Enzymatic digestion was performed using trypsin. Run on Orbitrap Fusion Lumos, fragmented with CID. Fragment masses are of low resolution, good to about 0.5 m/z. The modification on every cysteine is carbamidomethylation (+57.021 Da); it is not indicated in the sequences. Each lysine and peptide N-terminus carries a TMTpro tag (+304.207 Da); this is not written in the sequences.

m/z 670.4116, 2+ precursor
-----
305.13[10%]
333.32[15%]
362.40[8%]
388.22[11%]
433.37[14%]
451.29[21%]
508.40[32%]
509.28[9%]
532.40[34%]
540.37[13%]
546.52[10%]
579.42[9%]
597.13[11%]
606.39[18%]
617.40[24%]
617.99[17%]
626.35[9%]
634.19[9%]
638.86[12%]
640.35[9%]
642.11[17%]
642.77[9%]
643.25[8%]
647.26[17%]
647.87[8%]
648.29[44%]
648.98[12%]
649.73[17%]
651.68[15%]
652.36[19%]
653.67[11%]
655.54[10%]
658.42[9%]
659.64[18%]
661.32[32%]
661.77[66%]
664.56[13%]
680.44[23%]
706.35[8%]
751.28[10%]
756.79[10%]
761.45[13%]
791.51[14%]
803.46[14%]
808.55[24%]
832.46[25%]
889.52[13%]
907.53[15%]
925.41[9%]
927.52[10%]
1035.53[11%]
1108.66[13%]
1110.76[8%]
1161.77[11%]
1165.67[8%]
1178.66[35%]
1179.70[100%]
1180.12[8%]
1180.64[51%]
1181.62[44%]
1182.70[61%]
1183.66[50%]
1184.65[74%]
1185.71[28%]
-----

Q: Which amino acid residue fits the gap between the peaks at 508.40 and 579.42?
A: The interval measures 71.02 and matches alanine (A), residue mass 71.04.

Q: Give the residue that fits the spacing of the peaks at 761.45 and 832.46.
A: Observed difference: 71.01. Matching residue: alanine (A). Residue mass: 71.04.

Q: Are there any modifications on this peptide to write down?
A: No, nothing to report.

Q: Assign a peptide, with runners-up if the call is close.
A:
1. GAVQTAGK, 0.99

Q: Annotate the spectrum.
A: {"362.40": "b1", "433.37": "b2 or y1-H2O", "451.29": "y1", "508.40": "y2", "509.28": "y2 isotope", "532.40": "b3", "579.42": "y3", "661.77": "precursor-H2O++", "680.44": "y4", "761.45": "b5", "791.51": "y5-NH3", "808.55": "y5", "832.46": "b6", "889.52": "b7", "907.53": "y6"}